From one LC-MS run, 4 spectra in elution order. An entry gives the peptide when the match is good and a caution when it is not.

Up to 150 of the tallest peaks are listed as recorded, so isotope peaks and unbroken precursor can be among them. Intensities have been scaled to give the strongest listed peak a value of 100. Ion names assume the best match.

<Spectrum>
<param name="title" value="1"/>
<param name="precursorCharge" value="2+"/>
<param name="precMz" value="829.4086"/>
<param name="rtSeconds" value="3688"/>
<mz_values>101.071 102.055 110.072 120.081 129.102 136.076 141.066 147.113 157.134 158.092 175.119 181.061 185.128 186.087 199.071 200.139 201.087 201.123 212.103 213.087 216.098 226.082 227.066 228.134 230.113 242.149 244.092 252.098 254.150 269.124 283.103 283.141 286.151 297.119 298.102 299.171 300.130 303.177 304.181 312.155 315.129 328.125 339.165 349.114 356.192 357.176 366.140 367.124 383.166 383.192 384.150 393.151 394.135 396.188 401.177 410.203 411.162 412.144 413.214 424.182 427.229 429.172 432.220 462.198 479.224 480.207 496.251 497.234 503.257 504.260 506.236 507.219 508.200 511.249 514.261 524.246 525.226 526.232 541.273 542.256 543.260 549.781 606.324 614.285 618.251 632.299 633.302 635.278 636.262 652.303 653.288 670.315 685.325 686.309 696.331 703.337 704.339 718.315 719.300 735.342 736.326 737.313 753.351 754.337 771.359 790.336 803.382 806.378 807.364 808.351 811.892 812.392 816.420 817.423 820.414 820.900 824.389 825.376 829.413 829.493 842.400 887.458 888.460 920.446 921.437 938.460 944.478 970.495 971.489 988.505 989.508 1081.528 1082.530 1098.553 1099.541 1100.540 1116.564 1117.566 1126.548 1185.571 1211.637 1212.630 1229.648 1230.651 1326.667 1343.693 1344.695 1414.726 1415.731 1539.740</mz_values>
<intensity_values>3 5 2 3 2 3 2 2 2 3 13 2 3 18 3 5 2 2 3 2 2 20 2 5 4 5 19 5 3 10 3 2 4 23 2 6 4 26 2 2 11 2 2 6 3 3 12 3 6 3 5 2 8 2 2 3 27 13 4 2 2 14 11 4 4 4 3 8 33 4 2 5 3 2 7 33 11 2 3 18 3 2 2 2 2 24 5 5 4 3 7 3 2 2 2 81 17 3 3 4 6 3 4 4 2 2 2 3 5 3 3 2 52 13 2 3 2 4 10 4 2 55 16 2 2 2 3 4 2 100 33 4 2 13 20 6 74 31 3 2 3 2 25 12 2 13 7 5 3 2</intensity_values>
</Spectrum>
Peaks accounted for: 175.12 y1, 303.18 y2, 432.22 y3, 503.26 y4, 632.30 y5, 703.34 y6, 816.42 y7, 887.46 y8, 988.51 y9, 1116.56 y10, 1229.65 y11, 1343.69 y12, 1414.73 y13, 244.09 b2, 315.13 b3, 429.17 b4, 542.26 b5, 670.32 b6, 771.36 b7, 842.40 b8, 158.09 y1-NH3, 286.15 y2-NH3, 614.29 y5-H2O, 685.33 y6-H2O, 686.31 y6-NH3, 970.50 y9-H2O, 1098.55 y10-H2O, 1099.54 y10-NH3, 549.78 y10-H2O++, 1211.64 y11-H2O, 606.32 y11-H2O++, 1326.67 y12-NH3, 226.08 b2-H2O, 227.07 b2-NH3, 297.12 b3-H2O, 298.10 b3-NH3, 411.16 b4-H2O, 412.14 b4-NH3, 524.25 b5-H2O, 525.23 b5-NH3, 652.30 b6-H2O, 653.29 b6-NH3, 753.35 b7-H2O, 754.34 b7-NH3, 824.39 b8-H2O, 825.38 b8-NH3, 938.46 b9-NH3, 101.07 a1, 216.10 a2, 401.18 a4, 514.26 a5, 820.90 precursor-NH3++, 829.41 precursor++, 157.13 int(AI-CO), 185.13 int(AI), 186.09 int(AN), 200.14 int(NL-CO), 201.09 int(AE), 212.10 int(QT-H2O), 228.13 int(NL), 230.11 int(QT), 242.15 int(LQ), 299.17 int(ANL), 356.19 int(NLQ), 427.23 int(ANLQ), 102.06 imm. E, 304.18 y2 13C, 504.26 y4 13C, 526.23 b5-NH3 13C, 543.26 b5 13C, 633.30 y5 13C, 704.34 y6 13C, 817.42 y7 13C, 888.46 y8 13C, 989.51 y9 13C, 1100.54 y10-NH3 13C, 1117.57 y10 13C, 1212.63 y11-H2O 13C, 1230.65 y11 13C, 1344.70 y12 13C, 1415.73 y13 13C
Putative peptide: QN[+0.9840]ANLQTAIAEAEQR 75%; or Q[+0.9840]NANLQTAIAEAEQR 25%
Protein match: Keratin, type II cytoskeletal 2 oral (KRT76, Q01546); Residues: 421-435

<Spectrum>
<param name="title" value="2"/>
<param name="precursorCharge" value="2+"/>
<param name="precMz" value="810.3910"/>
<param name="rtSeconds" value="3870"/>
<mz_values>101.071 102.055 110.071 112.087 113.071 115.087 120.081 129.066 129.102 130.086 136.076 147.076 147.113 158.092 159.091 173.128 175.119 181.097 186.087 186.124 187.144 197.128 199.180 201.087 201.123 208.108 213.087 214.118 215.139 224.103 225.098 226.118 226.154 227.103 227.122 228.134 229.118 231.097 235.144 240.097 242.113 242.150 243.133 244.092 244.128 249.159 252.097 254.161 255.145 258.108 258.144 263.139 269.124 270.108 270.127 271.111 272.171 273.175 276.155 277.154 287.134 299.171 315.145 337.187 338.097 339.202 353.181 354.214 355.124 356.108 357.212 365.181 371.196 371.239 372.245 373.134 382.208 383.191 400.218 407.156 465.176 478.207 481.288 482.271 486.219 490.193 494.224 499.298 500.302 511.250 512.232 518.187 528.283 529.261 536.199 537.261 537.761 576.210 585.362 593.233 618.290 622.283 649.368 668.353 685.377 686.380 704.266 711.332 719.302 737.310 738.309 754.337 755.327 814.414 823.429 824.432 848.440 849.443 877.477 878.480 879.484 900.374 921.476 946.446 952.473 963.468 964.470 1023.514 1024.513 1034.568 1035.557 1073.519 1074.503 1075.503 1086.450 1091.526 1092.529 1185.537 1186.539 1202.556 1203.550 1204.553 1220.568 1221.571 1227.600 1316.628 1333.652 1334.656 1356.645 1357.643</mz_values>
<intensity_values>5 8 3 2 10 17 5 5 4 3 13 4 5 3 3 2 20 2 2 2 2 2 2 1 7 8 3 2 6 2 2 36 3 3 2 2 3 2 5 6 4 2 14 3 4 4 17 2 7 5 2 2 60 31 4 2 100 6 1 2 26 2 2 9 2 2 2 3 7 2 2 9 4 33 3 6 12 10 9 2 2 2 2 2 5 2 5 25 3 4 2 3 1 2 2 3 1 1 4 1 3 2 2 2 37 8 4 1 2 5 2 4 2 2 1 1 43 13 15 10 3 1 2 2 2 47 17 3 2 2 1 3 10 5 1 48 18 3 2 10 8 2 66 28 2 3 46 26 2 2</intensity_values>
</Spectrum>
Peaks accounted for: 175.12 y1, 272.17 y2, 371.24 y3, 499.30 y4, 685.38 y5, 848.44 y6, 963.47 y7, 1091.53 y8, 1220.57 y9, 1333.65 y10, 287.13 b2, 400.22 b3, 529.26 b4, 158.09 y1-NH3, 254.16 y2-H2O, 255.15 y2-NH3, 354.21 y3-NH3, 481.29 y4-H2O, 482.27 y4-NH3, 668.35 y5-NH3, 946.45 y7-NH3, 1073.52 y8-H2O, 1074.50 y8-NH3, 537.26 y8-H2O++, 1202.56 y9-H2O, 1316.63 y10-NH3, 269.12 b2-H2O, 270.11 b2-NH3, 382.21 b3-H2O, 383.19 b3-NH3, 511.25 b4-H2O, 512.23 b4-NH3, 754.34 b6-H2O, 755.33 b6-NH3, 102.06 a1, 197.13 int(VP), 215.14 int(IE-CO), 228.13 int(QV), 240.10 int(EQ-H2O), 243.13 int(IE), 244.09 int(QD), 258.11 int(EQ), 315.15 int(WQ), 355.12 int(EQD-H2O), 373.13 int(EQD), 407.16 int(QDY), 465.18 int(DYW), 478.21 int(YWQ), 486.22 int(IEQD), 536.20 int(EQDY), 593.23 int(QDYW), 101.07 imm. Q, 112.09 imm. R-NH3, 136.08 imm. Y, 159.09 imm. W, 270.13 b2-H2O 13C, 271.11 b2-NH3 13C, 273.18 y2 13C, 372.25 y3 13C, 500.30 y4 13C, 537.76 y8-H2O++ 13C, 686.38 y5 13C, 849.44 y6 13C, 964.47 y7 13C, 1075.50 y8-NH3 13C, 1092.53 y8 13C, 1203.55 y9-H2O 13C, 1204.55 y9-H2O 13C2, 1221.57 y9 13C, 1334.66 y10 13C
Putative peptide: ER[+0.9840]IEQDYWQVPR 99%
Formula: C72H106N20O23; Calculated monoisotopic mass: 1618.7740 Da; Protein match: Guanylate-binding protein 6 (GBP6, Q6ZN66); Residues: 440-451

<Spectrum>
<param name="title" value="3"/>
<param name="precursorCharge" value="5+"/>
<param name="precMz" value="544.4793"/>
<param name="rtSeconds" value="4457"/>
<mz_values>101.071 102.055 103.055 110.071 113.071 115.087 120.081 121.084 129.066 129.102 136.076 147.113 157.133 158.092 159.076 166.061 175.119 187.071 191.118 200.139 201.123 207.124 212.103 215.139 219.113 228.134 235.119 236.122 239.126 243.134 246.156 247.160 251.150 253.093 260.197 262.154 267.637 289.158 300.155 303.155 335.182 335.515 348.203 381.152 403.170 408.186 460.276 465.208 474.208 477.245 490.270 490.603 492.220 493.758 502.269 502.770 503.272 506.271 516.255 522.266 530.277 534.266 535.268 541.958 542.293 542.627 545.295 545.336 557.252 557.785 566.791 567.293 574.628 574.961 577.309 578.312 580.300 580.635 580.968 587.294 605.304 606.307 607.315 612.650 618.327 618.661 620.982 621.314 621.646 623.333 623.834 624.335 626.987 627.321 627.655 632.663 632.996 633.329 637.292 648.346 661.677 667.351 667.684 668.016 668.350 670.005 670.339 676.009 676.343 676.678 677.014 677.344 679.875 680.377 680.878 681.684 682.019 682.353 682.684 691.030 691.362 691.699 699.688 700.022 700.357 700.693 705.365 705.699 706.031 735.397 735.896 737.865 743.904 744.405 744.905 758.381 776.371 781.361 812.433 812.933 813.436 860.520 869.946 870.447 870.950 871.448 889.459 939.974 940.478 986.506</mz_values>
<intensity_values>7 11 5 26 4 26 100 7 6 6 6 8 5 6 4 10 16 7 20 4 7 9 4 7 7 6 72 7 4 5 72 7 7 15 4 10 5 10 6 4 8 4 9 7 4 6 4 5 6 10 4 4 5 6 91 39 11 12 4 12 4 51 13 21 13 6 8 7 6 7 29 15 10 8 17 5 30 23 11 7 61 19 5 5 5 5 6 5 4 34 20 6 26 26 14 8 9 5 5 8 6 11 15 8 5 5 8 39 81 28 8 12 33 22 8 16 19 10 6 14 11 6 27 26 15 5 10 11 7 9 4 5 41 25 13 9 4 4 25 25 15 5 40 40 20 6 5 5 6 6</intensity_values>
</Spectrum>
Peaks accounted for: 175.12 y1, 246.16 y2, 522.27 y4, 637.29 y5, 502.27 y8++, 335.18 y8+++, 566.79 y9++, 623.33 y10++, 679.88 y11++, 743.90 y12++, 812.43 y13++, 541.96 y13+++, 869.95 y14++, 580.30 y14+++, 235.12 b2, 348.20 b3, 477.25 b4, 239.13 b4++, 534.27 b5, 267.64 b5++, 605.30 b6, 303.16 b6++, 676.34 b7, 158.09 y1-NH3, 776.37 y6-NH3, 889.46 y7-NH3, 986.51 y8-NH3, 493.76 y8-NH3++, 557.79 y9-H2O++, 735.40 y12-NH3++, 516.26 b5-H2O, 587.29 b6-H2O, 207.12 a2, 506.27 a5, 577.31 a6, 648.35 a7, 129.07 int(GA), 159.08 int(EG-CO), 187.07 int(EG), 191.12 int(AF-CO), 215.14 int(LE-CO), 219.11 int(AF), 243.13 int(LE), 251.15 int(HL), 253.09 int(DH), 300.16 int(LEG), 381.15 int(DHQ), 758.38 int(PIRDFE), 101.07 imm. Q, 102.06 imm. E, 110.07 imm. H, 120.08 imm. F, 121.08 imm. F 13C, 236.12 b2 13C, 247.16 y2 13C, 335.52 y8+++ 13C, 502.77 y8++ 13C, 503.27 y8++ 13C2, 535.27 b5 13C, 542.29 y13+++ 13C, 542.63 y13+++ 13C2, 567.29 y9++ 13C, 578.31 a6 13C, 580.64 y14+++ 13C, 580.97 y14+++ 13C2, 606.31 b6 13C, 607.32 b6 13C2, 623.83 y10++ 13C, 624.34 y10++ 13C2, 677.34 b7 13C, 680.38 y11++ 13C, 680.88 y11++ 13C2, 735.90 y12-NH3++ 13C, 744.41 y12++ 13C, 744.91 y12++ 13C2, 812.93 y13++ 13C, 813.44 y13++ 13C2, 870.45 y14++ 13C, 870.95 y14++ 13C2, 871.45 y14++ 13C3
Putative peptide: PHLEGAAFRDHQLLEPIRDFEAR at M+1 55%; or PHLEGAAFR[+0.9840]DHQLLEPIRDFEAR 35%
Protein match: Tripartite motif-containing protein 29 (TRIM29, Q14134); Residues: 201-223

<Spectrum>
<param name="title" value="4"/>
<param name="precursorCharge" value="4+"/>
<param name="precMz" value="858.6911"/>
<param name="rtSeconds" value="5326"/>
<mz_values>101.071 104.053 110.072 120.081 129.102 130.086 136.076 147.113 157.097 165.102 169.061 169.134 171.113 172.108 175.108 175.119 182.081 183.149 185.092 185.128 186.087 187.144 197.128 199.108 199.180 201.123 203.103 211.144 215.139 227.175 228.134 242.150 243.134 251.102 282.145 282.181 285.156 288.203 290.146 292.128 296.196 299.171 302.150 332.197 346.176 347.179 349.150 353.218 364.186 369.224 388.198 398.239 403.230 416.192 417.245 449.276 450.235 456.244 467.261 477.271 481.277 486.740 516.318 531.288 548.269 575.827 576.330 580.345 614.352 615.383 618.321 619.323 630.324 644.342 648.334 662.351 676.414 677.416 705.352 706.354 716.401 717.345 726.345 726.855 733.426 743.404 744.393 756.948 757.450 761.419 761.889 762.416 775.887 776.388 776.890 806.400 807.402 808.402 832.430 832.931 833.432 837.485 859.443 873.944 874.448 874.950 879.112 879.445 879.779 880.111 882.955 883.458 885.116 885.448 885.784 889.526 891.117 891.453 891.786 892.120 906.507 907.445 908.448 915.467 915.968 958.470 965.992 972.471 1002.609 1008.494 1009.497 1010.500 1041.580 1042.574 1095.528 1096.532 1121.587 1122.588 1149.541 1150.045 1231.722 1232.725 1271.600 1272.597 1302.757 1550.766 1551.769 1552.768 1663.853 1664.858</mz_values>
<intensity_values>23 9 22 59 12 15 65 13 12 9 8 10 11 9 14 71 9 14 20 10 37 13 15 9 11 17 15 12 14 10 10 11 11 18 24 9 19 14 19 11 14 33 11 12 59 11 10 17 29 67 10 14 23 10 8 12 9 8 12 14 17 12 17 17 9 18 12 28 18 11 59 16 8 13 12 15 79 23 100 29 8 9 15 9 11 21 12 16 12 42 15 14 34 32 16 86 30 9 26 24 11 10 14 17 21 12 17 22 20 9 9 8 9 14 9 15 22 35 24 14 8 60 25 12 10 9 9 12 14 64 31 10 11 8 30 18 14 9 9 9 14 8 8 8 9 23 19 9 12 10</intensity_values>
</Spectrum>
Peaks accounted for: 175.12 y1, 290.15 y2, 403.23 y3, 531.29 y4, 618.32 y5, 705.35 y6, 806.40 y7, 907.45 y8, 1008.49 y9, 1121.59 y10, 891.12 y25+++, 251.10 b2, 364.19 b3, 477.27 b4, 662.35 b6, 761.42 b7, 346.18 b3-H2O, 644.34 b6-H2O, 743.40 b7-H2O, 744.39 b7-NH3, 449.28 a4, 733.43 a7, 129.10 int(GV-CO), 157.10 int(GV), 169.13 int(VP-CO), 171.11 int(IG), 175.11 int(TT-CO), 185.09 int(PS), 186.09 int(GQ), 187.14 int(TL-CO), 197.13 int(VP), 199.11 int(PT), 199.18 int(II-CO), 201.12 int(SI), 203.10 int(TT), 215.14 int(TL), 227.18 int(II), 228.13 int(QV), 242.15 int(QL), 282.15 int(PPS), 285.16 int(GQV), 299.17 int(IGQ), 398.24 int(IGQV), 456.24 int(PTTGV), 101.07 imm. Q, 104.05 imm. M, 110.07 imm. H, 120.08 imm. F, 136.08 imm. Y, 347.18 b3-H2O 13C, 619.32 y5 13C, 706.35 y6 13C, 762.42 b7 13C, 807.40 y7 13C, 808.40 y7 13C2, 891.45 y25+++ 13C, 891.79 y25+++ 13C2, 892.12 y25+++ 13C3, 908.45 y8 13C, 1009.50 y9 13C, 1010.50 y9 13C2, 1122.59 y10 13C
Putative peptide: YSIIGQVPPSPTLFSMHPTTGVITTTSSQLDR 90%
Formula: C152H243N39O49S; Calculated monoisotopic mass: 3430.7443 Da; Protein match: Desmocollin-2 (DSC2, Q02487); Residues: 282-313

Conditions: Sample: Homo sapiens. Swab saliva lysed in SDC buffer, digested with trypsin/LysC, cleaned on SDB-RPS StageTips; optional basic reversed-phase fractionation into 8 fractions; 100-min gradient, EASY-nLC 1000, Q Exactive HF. The sample was digested using trypsin. For these spectra the fragmentation method was HCD.